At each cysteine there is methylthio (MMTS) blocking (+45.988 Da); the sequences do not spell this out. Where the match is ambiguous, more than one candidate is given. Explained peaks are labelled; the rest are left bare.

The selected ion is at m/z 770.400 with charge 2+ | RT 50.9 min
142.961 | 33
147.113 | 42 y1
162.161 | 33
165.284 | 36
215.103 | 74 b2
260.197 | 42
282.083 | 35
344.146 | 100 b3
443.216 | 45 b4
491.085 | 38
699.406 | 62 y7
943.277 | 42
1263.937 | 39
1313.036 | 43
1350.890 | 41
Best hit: (+27.99)-SVEVSDPVPAGDLVK
Confidence: 40%
Alternative assignments: none of these, 60%
Neutral mass: 1538.785 Da

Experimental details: The material is from Mus musculus. Conditions of this sample: strain: C57BL/6; material: pancreas; health: normal; extract: extracellular matrix proteins. Protein digestion was performed with trypsin. The measurements were made on Q Exactive HF-X.